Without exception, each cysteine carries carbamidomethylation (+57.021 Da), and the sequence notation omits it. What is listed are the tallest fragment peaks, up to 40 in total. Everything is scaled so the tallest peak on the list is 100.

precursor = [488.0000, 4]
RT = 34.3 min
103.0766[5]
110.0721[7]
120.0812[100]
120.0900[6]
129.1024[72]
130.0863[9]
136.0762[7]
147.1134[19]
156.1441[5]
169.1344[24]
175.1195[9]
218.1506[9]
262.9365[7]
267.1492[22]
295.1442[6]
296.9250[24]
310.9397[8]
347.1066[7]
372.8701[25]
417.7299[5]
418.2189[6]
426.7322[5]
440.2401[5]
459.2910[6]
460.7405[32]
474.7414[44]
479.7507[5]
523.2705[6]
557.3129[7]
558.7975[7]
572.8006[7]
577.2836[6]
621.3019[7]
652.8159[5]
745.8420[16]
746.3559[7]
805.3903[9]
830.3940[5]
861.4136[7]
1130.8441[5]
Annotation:
- 120.0812: imm. F
- 129.1024: y_1-H2O+
- 474.7414: b_7++
- 147.1134: y_1+
- 745.8420: b_12++
- 130.0863: y_1-NH3+
- 218.1506: y_2+
- 805.3903: y_7+
- 110.0721: imm. H
- 136.0762: imm. Y
- 572.8006: b_9++
- 523.2705: b_8++
- 459.2910: y_4+
- 652.8159: b_10++
Top hit: FKRYESHPVCADLQAK 90%
Molecular formula: C86H133N25O25S
Mass error: +4.3 ppm
Matched intensity: 55%
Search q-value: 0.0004
Protein match: MICOS complex subunit MIC19 (CHCHD3, Q9NX63)
Location: 174-189
Protein's organism: Homo sapiens

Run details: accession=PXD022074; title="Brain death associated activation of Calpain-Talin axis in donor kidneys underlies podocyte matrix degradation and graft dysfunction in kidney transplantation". The sample was sourced from Homo sapiens. Sample conditions: run type: fraction series; material: kidney cortex biopsy, pooled; fraction: gel slice 19. Proteins were cut into peptides with trypsin. Mass spectrometer used: Q Exactive HF.